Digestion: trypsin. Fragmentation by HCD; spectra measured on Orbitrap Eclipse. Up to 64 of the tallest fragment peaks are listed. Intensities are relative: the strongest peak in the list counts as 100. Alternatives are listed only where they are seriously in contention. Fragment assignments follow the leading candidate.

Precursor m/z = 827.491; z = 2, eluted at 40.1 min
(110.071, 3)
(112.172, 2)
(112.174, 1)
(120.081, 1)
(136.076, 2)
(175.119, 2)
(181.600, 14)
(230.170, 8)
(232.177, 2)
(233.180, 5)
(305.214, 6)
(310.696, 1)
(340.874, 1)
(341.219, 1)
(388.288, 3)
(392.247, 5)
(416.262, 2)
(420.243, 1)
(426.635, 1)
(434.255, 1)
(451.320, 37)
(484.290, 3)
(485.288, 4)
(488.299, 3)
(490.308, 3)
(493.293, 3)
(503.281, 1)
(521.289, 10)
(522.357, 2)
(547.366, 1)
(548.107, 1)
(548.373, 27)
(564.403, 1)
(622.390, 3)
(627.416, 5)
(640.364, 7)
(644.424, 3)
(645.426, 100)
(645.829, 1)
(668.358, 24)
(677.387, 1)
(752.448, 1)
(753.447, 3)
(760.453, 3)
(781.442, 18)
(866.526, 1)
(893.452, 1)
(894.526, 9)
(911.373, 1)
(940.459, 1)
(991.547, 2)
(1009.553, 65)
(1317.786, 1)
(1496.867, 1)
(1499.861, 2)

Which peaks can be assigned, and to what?
451.320: y1, 548.373: y2, 645.426: y3, 760.453: y4, 392.247: b1, 521.289: b2, 668.358: b3, 781.442: b4, 894.526: b5, 1009.553: b6, 627.416: y3-H2O, 503.281: b2-H2O, 991.547: b6-H2O, 493.293: a2, 640.364: a3, 753.447: a4, 866.526: a5, 120.081: immonium F, 305.214: tag ion

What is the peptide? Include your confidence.
(tmtpro)-SEFILDPPK(tmtpro) (0.99)